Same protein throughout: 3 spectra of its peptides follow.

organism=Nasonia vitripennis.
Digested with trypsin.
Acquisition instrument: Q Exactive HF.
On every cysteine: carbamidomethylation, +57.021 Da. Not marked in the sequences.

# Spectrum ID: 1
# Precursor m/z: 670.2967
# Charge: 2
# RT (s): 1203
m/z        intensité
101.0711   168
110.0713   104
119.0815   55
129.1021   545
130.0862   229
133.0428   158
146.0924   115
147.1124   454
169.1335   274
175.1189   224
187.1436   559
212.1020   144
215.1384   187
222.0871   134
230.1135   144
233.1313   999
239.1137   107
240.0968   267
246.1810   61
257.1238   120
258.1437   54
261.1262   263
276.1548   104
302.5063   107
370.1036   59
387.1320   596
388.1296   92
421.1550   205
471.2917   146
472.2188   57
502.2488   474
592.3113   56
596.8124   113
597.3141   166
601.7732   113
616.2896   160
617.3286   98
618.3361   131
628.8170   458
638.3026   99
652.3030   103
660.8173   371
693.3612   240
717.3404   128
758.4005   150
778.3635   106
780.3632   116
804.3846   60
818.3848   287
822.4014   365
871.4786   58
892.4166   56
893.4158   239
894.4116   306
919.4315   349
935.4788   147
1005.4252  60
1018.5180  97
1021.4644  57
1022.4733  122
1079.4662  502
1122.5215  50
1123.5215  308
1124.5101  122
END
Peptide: M(ox)LCTTTNPEEK (confidence 99%)
Peaks accounted for:
147.1124,y1
276.1548,y2
502.2488,y4
616.2896,y5
717.3404,y6
818.3848,y7
919.4315,y8
1079.4662,y9
261.1262,b2
421.1550,b3
129.1021,y1-18
130.0862,y1-17
258.1437,y2-18
233.1313,a2
133.0428,C(cam) immonium
Probably co-isolated: QQM(ox)IETQM(ox)AVK (2+), giving y2 246.1810, b2 257.1238, y5 592.3113, y6 693.3612, y7 822.4014, y8 935.4788

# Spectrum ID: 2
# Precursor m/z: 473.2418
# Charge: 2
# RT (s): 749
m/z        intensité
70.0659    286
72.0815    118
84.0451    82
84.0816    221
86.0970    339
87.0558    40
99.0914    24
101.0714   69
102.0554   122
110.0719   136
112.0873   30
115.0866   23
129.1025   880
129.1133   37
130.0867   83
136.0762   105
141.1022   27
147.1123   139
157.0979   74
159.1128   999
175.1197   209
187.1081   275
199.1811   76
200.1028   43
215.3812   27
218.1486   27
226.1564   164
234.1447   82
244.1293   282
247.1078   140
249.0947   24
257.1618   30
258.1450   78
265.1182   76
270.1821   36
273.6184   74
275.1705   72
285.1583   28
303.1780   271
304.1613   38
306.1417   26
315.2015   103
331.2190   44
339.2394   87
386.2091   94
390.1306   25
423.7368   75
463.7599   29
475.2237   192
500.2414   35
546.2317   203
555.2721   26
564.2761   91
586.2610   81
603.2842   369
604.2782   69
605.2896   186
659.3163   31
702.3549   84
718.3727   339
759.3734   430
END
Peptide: SVGVQGDQR (confidence 99%)
Peaks accounted for:
175.1197,y1
303.1780,y2
475.2237,y4
603.2842,y5
702.3549,y6
759.3734,y7
187.1081,b2
244.1293,b3
586.2610,y5-17
159.1128,a2
285.1583,int GVQ
72.0815,V immonium
84.0451,Q-17 immonium
101.0714,Q immonium
112.0873,R-17 immonium
129.1133,R immonium

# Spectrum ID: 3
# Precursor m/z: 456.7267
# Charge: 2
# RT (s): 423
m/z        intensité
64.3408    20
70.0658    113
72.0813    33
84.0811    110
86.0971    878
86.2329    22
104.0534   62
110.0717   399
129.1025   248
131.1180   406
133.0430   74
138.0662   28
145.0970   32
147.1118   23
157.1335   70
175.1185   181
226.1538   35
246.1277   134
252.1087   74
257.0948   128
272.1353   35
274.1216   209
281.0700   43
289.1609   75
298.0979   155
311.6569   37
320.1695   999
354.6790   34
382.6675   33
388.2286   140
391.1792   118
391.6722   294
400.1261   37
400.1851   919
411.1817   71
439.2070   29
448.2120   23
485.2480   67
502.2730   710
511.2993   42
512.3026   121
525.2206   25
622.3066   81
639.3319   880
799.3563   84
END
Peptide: ICHNVNR (confidence 99%)
Peaks accounted for:
175.1185,y1
289.1609,y2
388.2286,y3
502.2730,y4
639.3319,y5
320.1695,y5(2+)
799.3563,y6
400.1851,y6(2+)
274.1216,b2
411.1817,b3
525.2206,b4
272.1353,y2-17
485.2480,y4-17
622.3066,y5-17
311.6569,y5-17(2+)
391.6722,y6-17(2+)
246.1277,a2
448.2120,precursor-17(2+)
252.1087,int HN
298.0979,int CH
72.0813,V immonium
86.0971,L/I immonium
110.0717,H immonium
133.0430,C(cam) immonium

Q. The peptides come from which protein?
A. GMP synthase (glutamine-hydrolyzing) (A0A7M7QSJ6).

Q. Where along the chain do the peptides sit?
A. MLCTTTNPEEK (363-373), SVGVQGDQR (553-561), ICHNVNR (594-600).

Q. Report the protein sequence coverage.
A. Together they cover 27 out of 734 residues (4%).